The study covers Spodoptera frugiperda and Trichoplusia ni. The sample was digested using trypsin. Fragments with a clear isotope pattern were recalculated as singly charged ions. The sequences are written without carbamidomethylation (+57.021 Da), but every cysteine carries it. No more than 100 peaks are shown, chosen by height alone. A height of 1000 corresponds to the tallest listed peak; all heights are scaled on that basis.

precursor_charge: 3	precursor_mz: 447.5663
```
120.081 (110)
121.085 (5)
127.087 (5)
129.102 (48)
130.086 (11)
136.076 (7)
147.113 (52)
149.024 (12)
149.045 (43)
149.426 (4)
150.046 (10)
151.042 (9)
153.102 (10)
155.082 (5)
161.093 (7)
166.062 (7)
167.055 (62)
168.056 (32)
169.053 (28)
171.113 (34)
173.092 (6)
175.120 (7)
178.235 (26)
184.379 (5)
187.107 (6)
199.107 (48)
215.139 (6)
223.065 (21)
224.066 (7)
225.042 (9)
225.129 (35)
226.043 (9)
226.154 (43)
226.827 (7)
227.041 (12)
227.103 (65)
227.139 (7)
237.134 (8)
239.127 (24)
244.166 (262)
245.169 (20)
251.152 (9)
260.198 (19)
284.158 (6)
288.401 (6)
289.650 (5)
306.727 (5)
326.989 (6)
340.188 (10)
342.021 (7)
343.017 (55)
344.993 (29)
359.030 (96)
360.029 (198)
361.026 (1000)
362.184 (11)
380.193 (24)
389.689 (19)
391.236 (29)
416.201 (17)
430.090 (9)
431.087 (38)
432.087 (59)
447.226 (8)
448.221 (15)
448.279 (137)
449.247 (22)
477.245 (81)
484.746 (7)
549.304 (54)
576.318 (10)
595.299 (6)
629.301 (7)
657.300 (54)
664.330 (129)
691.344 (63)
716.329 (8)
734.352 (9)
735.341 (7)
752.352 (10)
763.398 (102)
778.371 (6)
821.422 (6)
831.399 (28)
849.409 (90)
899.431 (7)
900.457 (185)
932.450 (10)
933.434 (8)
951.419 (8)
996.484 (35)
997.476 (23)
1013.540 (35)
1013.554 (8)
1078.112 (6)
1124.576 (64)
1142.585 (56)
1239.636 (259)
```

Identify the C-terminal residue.
Lysine, K.

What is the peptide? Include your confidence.
TPEIHVDSAFPK (99%)

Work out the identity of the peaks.
244.166 = y2 | 1239.636 = y11 | 900.457 = y8 | 664.330 = y6 | 120.081 = imm F | 763.398 = y7 | 477.245 = internal PEIH | 1124.576 = y10-H2O | 691.344 = internal PEIHVD | 1142.585 = y10 | 549.304 = y5 | 147.113 = y1 | 129.102 = y1-H2O | 199.107 = b2 | 226.154 = y2-H2O | 1013.540 = y9 | 171.113 = a2 | 391.236 = y3 | 380.193 = internal EIH | 245.169 = y2 M+1 | 362.184 = internal EIH-H2O | 130.086 = y1-NH3 | 340.188 = internal PEI | 576.318 = internal PEIHV | 932.450 = b9-H2O | 227.139 = y2-NH3 | 289.650 = b5 2+ | 121.085 = imm F M+1